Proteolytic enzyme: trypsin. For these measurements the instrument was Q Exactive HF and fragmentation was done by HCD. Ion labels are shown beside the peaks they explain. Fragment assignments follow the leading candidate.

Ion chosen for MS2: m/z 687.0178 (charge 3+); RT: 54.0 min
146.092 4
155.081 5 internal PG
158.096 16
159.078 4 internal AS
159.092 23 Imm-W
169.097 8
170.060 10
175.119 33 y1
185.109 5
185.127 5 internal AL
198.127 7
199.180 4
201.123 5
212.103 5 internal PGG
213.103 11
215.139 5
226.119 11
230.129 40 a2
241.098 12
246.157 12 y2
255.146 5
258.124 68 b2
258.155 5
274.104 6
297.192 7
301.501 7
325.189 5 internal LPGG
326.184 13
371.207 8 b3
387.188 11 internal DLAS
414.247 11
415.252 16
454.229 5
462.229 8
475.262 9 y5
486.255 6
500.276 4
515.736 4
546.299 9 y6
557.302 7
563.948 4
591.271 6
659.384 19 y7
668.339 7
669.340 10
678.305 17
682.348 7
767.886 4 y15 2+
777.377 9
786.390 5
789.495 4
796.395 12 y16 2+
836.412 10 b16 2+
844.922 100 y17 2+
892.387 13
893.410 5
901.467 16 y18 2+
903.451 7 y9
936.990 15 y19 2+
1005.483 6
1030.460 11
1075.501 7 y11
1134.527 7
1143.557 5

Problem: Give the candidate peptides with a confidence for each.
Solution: WALPGGFVRGDEDLASAAAR - very strong, 99%

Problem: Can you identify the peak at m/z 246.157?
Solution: For m/z 246.157, the assignment is y2: the last 2 residues (AR), charge 1+.

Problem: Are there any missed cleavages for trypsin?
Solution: 1, C-terminal to R9.